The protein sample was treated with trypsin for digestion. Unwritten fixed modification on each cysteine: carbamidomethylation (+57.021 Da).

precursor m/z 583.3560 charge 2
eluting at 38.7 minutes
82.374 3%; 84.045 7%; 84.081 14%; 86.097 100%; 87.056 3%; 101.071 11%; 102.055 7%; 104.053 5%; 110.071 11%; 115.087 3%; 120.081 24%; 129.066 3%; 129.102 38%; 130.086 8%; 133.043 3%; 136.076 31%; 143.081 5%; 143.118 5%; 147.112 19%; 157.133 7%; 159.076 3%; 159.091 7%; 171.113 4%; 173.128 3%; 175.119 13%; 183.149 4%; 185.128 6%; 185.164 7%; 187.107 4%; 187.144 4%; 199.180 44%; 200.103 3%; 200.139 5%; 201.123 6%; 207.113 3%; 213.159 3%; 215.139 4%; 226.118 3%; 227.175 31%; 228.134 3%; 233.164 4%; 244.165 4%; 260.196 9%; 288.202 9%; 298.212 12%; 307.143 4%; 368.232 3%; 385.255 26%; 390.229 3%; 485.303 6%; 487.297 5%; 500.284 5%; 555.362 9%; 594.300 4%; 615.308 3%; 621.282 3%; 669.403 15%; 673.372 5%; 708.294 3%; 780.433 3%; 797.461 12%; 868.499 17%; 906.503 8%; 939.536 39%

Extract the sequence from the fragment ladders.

The precursor ion (m/z 583.3560, charge 2+) has a neutral mass of 1164.697 Da.

In the y series, reading runs from the C-terminus and begins at water plus a proton (19.018):
y1 175.119: +156.101 = R
y2 288.202: +113.083 = L/I
y3 385.255: +97.053 = P
y5 555.362: +170.107 = a gap that could be A + V, or G + L/I
y6 669.403: +114.041 = N
y7 797.461: +128.058 = Q
y8 868.499: +71.038 = A
y9 939.536: +71.037 = A
How far from the last y ion to MH+? 226.17 = tentatively L/I + L/I

b series from the N-terminal end, starting value H+ (1.007):
b2 227.175: +226.168 = tentatively L/I + L/I
b3 298.212: +71.037 = A

So far the sequence reads {226.168}AAQN{170.107}PLR, with masses in place of the unread parts. Each L may be isoleucine.

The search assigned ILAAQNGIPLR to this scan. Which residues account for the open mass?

226.168: IL, 226.168 by calculation
170.107: GI, 170.106 by calculation
Peptide mass: 1164.698 Da (calculated).

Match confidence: 99%
Assigned peaks:
| m/z | ion |
|---|---|
| 84.045 | immonium Q-NH3 |
| 86.097 | immonium L/I |
| 87.056 | immonium N |
| 101.071 | immonium Q |
| 115.087 | internal AA-CO |
| 143.081 | internal AA |
| 143.118 | internal GI-CO |
| 157.133 | internal LA-CO |
| 171.113 | internal GI |
| 175.119 | y1 |
| 185.128 | internal LA |
| 199.180 | a2 |
| 200.103 | internal AQ |
| 227.175 | b2 |
| 288.202 | y2 |
| 298.212 | b3 |
| 368.232 | y3-NH3 |
| 385.255 | y3 |
| 555.362 | y5 |
| 669.403 | y6 |
| 780.433 | y7-NH3 |
| 797.461 | y7 |
| 868.499 | y8 |
| 939.536 | y9 |